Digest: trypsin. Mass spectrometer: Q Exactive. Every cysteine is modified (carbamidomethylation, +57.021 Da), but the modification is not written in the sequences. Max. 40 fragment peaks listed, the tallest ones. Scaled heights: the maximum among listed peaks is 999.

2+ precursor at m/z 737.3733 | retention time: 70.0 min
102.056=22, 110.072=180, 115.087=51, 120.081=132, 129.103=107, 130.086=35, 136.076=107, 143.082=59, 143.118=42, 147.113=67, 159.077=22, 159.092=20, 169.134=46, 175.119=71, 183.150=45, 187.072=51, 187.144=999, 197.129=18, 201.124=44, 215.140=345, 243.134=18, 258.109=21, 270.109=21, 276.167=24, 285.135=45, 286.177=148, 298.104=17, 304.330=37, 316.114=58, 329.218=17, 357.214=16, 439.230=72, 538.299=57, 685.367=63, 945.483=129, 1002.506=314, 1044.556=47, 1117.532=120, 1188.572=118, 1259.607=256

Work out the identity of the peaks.
115.087 = internal AA-28, 120.081 = imm. F, 136.076 = imm. Y, 143.082 = internal AA, 159.077 = internal AD-28, 175.119 = y1, 187.072 = internal AD, 187.144 = a2, 197.129 = b2-18, 215.140 = b2, 258.109 = internal AAD, 270.109 = internal DGP, 276.167 = y2, 286.177 = b3, 329.218 = a4, 357.214 = b4, 439.230 = y3, 538.299 = y4, 685.367 = y5, 945.483 = y7, 1002.506 = y8, 1117.532 = y9, 1188.572 = y10, 1259.607 = y11

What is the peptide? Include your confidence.
* TIAADGPYFVYTR, 99%

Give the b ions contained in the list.
b2, b3 and b4.

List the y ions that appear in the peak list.
y1, y2, y3, y4, y5, y7, y8, y9, y10 and y11.

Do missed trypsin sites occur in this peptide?
No site was missed.

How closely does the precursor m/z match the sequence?
The m/z calculates to 737.3723, so the error is +1.4 ppm.